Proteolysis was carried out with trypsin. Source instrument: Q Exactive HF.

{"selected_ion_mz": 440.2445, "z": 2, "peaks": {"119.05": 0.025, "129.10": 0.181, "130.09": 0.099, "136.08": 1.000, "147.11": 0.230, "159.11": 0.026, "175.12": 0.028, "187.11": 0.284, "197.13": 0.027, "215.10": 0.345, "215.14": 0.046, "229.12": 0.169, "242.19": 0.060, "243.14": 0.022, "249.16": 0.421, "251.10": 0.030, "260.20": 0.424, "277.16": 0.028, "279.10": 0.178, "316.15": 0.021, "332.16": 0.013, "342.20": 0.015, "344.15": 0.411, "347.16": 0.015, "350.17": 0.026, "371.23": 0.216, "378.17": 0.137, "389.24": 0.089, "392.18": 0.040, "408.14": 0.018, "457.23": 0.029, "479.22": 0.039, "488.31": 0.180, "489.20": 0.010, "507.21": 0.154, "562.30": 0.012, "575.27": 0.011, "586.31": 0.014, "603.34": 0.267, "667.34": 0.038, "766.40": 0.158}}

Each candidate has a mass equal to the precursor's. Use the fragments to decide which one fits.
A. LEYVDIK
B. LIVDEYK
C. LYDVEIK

LYDVEIK, listed as C.

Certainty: 0.99
Matched peaks:
129.10	y1-H2O
130.09	y1-NH3
136.08	immonium Y
147.11	y1
187.11	int(DV-CO)
215.10	int(DV)
215.14	int(EI-CO)
229.12	int(VE)
242.19	y2-H2O
243.14	int(EI)
249.16	a2
251.10	int(YD-CO)
260.20	y2
277.16	b2
279.10	int(YD)
342.20	int(VEI)
344.15	int(DVE)
371.23	y3-H2O
378.17	int(YDV)
389.24	y3
392.18	b3
457.23	int(DVEI)
488.31	y4
507.21	int(YDVE)
586.31	y5-NH3
603.34	y5
766.40	y6